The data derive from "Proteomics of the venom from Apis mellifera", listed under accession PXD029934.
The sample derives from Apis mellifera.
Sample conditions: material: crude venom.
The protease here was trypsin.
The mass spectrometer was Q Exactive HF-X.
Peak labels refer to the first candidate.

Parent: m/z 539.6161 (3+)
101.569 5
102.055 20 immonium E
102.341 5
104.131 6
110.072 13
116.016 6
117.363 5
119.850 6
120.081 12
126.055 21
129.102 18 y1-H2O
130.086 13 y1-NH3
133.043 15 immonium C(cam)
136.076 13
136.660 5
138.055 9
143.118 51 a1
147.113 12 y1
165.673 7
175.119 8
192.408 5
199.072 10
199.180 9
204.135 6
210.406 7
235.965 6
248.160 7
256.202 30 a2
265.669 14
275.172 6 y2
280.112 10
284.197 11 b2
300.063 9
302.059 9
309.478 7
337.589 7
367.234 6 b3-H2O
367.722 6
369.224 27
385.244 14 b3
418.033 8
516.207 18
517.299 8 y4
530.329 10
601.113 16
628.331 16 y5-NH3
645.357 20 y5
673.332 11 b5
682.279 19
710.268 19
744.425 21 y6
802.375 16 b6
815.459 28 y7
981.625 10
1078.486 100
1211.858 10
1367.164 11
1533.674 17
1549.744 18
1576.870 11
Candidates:
1. [+57.0215]-ILTQC[+57.0215]EAVQELQK [moderate]
Precursor neutral mass: 1615.826 Da